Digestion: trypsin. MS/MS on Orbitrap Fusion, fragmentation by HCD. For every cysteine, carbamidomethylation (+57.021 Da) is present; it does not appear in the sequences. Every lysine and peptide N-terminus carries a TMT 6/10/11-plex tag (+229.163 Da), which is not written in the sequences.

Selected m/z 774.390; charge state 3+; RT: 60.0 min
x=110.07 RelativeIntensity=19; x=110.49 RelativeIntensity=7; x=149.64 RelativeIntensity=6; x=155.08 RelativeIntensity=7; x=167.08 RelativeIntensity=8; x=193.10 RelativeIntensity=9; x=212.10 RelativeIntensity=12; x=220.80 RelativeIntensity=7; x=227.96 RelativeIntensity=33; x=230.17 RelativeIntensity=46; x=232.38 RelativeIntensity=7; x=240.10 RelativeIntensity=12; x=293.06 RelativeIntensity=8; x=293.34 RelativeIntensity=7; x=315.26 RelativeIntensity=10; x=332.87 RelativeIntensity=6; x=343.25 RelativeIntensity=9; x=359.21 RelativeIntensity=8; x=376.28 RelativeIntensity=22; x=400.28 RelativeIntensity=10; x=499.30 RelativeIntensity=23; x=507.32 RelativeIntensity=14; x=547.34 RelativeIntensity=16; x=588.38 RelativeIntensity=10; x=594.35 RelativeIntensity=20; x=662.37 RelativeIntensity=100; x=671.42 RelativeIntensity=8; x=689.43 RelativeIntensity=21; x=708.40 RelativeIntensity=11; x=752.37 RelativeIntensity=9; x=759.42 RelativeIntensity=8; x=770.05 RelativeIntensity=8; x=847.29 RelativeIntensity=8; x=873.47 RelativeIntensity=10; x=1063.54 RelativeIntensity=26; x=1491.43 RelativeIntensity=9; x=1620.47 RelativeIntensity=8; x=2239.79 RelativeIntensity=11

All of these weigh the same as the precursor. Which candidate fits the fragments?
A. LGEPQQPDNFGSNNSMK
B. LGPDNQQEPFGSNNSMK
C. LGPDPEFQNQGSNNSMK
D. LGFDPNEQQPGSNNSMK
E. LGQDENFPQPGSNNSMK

It's D: LGFDPNEQQPGSNNSMK.

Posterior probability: 99%
Fragment annotation: b4 = 662.37, intact tag = 230.17, y8 = 1063.54, y1 = 376.28, y3 = 594.35, b3 = 547.34, y2 = 507.32, int. PN = 212.10, y4 = 708.40, b6 = 873.47, b2 = 400.28, a1 = 315.26, b1 = 343.25, b5 = 759.42, int. PG = 155.08